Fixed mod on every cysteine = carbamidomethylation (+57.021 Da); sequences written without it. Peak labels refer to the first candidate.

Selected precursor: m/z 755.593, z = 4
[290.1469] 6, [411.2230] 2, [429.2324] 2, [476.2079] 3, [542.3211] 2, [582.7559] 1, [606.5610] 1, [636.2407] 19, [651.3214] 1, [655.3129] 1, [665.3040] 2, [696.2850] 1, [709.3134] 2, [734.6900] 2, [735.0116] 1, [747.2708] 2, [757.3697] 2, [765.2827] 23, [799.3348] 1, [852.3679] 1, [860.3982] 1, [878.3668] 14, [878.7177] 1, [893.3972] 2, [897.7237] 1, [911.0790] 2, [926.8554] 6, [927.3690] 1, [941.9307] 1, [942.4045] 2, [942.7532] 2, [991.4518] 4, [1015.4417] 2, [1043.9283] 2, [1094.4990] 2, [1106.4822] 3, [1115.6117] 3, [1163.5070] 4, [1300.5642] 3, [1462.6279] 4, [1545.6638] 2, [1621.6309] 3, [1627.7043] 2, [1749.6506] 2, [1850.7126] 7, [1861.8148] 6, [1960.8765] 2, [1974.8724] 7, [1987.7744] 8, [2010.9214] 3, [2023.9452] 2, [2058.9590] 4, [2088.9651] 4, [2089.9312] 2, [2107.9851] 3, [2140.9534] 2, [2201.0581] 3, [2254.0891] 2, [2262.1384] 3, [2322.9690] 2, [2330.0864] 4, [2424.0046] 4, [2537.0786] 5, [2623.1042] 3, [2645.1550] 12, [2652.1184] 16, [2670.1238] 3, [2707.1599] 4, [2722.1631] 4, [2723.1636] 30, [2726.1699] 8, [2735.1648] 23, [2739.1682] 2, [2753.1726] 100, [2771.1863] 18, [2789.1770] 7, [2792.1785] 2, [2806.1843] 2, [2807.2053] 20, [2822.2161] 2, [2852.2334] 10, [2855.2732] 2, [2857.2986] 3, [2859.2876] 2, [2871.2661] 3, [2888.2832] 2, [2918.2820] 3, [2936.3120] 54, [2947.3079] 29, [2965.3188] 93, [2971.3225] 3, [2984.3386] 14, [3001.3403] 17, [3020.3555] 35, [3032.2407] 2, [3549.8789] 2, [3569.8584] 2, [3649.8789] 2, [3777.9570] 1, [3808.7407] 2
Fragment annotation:
y_2+ +DR 290.1469
y_4+ +AD 476.2079
y_5+ +C 636.2407
y_6+ +E 765.2827
y_7+ +L 878.3668
y_8+ +L 991.4518
y_9+ +D 1106.4822
y_10+ +G 1163.5070
y_11+ +H 1300.5642
y_14+ +ECC 1749.6506
y_15+ +T 1850.7126
y_16+ +H 1987.7744
y_17++ +V 1043.9283
y_17+++ 696.2850
y_22+ 2807.2053
b_4+ 429.2324
b_5+ +L 542.3211
b_13++ 860.3982
y_6-H2O+ 747.2708
y_22-H2O+ 2789.1770
y_23-H2O+ 2888.2832
b_4-H2O+ 411.2230
b_16-H2O+ 2010.9214
Candidate peptides: {"LVTDLTK[+162.0528]VHTECCHGDLLECADDR": "85%", "something unlisted": "15%"}
Modified residues: a hexose on K7
Elemental formula: C122H199N35O48S3
Calculated mass: 3018.3369 Da
Taxon: Homo sapiens
Residues the ladder does not order: L1-V2, T3-D4, T6-K7, E11-C13, A21-D22, D23-R24

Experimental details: The sample was prepared from Homo sapiens. enzyme=trypsin. Acquired on timsTOF Pro. These are deconvoluted peaks, so an ion of higher charge, the precursor included, can appear at its 1+ m/z.